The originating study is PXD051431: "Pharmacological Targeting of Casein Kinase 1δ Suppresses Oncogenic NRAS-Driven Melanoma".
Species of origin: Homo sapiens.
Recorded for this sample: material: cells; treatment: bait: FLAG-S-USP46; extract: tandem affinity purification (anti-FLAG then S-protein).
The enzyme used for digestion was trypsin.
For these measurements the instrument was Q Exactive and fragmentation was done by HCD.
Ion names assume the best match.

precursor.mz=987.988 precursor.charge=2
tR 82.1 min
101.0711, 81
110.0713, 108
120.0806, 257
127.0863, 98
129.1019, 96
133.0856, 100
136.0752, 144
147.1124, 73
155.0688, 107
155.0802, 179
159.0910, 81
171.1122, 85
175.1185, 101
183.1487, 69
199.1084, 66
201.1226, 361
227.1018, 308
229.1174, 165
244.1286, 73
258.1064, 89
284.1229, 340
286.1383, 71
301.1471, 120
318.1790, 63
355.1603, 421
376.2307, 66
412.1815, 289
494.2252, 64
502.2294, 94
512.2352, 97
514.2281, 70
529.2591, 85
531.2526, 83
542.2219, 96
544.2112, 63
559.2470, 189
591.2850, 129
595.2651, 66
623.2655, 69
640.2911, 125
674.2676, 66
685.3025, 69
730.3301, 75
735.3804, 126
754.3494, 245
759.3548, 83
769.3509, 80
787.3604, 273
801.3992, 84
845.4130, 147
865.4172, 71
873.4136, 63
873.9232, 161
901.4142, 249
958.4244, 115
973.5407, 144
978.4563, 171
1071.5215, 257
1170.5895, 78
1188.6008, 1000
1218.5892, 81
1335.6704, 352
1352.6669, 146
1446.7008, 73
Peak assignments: 101.07 Q immonium | 110.07 H immonium | 120.08 F immonium | 127.09 int(GP-CO) | 136.08 Y immonium | 155.08 int(GP) | 171.11 int(IG) | 199.11 int(PE-CO) | 201.12 a2 | 227.10 int(PE) | 229.12 b2 | 258.11 int(EQ) | 284.12 int(GPE) | 286.14 b3 | 318.18 int(FGL) | 355.16 int(PEQ) | 412.18 int(GPEQ) | 494.23 b5-H2O | 502.23 int(PEQF) | 512.24 b5 | 544.21 int(NEHY) | 591.29 int(PINEH) | 623.27 b6-NH3 | 640.29 b6 | 735.38 y6 | 754.35 int(PINEHY) | 769.35 b7-H2O | 787.36 b7 | 845.41 y14(2+) | 865.42 y15-NH3(2+) | 873.92 y15(2+) | 978.46 y8 | 1170.59 y10-H2O | 1188.60 y10 | 1335.67 y11 | 1446.70 y12-NH3
Assignment: DIGPEQFPINEHYFGLV
Match confidence: 90%
Formula: C93H131N21O27
Share of listed intensity explained: 69%
Cleavages seen: 7 of 16
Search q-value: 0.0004
From protein: Ubiquitin carboxyl-terminal hydrolase 46 (USP46, P62068)
Position in protein: 22-38
Measured neutral mass: 1973.961 Da
Peptide ends: one end was not made by the enzyme